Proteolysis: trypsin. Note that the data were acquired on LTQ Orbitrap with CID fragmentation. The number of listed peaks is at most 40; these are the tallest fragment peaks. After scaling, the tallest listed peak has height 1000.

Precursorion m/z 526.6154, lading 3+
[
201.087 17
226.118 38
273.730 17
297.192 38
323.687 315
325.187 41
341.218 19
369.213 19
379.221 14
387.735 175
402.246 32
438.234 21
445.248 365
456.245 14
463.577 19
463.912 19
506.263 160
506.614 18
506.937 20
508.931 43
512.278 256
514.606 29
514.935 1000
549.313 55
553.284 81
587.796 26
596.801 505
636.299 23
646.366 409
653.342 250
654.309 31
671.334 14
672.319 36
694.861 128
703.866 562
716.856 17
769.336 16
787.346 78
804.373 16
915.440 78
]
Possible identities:
1. [Carbamyl]-KTISSEDKPFNLR (probable, 90%)
Error: +2.2 ppm
Matched intensity: 66%
Backbone bonds with an ion: 9 of 12
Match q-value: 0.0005
Precursor neutral mass: 1576.824 Da
Order taken from the database: S5-E6, N11-R13
Ions assigned: {"402.246": "y(3)", "549.313": "y(4)", "646.366": "y(5)", "323.687": "y(5)^2", "387.735": "y(6)^2", "445.248": "y(7)^2", "553.284": "y(9)^2", "596.801": "y(10)^2", "653.342": "y(11)^2", "703.866": "y(12)^2", "804.373": "b(7)", "379.221": "y(6)-NH3^2", "587.796": "y(10)-H2O^2", "694.861": "y(12)-H2O^2", "369.213": "b(3)-NH3", "456.245": "b(4)-NH3", "671.334": "b(6)-H2O", "672.319": "b(6)-NH3", "787.346": "b(7)-NH3", "915.440": "b(8)-NH3", "506.263": "b(9)-H2O^2"}